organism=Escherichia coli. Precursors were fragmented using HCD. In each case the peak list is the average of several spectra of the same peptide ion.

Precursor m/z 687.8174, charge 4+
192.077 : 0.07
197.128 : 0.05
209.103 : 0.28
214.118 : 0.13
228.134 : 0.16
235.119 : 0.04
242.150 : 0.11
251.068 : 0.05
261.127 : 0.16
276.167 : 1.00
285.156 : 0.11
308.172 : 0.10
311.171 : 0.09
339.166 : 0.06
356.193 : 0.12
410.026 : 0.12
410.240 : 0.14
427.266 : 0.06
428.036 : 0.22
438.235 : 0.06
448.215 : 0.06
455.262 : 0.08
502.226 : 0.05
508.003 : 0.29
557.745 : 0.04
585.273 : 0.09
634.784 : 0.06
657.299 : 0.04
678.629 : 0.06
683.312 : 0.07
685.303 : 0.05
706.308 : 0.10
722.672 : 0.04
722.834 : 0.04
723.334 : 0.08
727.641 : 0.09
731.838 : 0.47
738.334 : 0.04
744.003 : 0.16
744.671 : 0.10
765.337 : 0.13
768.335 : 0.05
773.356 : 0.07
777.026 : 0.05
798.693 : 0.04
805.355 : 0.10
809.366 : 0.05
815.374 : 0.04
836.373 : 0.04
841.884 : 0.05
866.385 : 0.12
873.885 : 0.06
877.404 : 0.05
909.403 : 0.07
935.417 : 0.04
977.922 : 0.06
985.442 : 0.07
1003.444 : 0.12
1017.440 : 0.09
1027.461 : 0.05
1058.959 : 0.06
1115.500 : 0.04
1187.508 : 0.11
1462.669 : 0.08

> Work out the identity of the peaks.
- 276.17: y2+ +TR
- 448.22: y4+ +GD
- 585.27: y5+ +H
- 809.37: y7+ +SH
- 866.39: y8+ +G
- 1003.44: y9+ +H
- 502.23: y9++
- 634.78: y11++ +HQ
- 683.31: y12++ +P
- 1462.67: y13+ +P
- 731.84: y13++
- 805.36: y14++ +M[Oxidation]
- 873.89: y15++ +H
- 909.40: y16++ +A
- 1017.44: y18++ +TD
- 678.63: y18+++
- 727.64: y19+++ +M[Oxidation]
- 765.34: y20+++ +L
- 836.37: y22+++ +NV
- 242.15: b3+ +AGL
- 356.19: b4+ +N
- 455.26: b5+ +V
- 557.75: y10-NH3++
- 722.83: y13-H2O++
- 773.36: y14-CH4SO++
- 841.88: y15-CH4SO++
- 877.40: y16-CH4SO++
- 985.44: y18-CH4SO++
- 339.17: b4-NH3+
- 438.24: b5-NH3+
- 427.27: a5+
- 209.10: int AH
- 214.12: int NV
- 228.13: int LN
- 235.12: int PH
- 261.13: int LM[Oxidation]
- 285.16: int GLN

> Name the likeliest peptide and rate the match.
{"AGLNVLM[Oxidation]TDAHM[Oxidation]PPHQHGSHHGDTR": "99%"}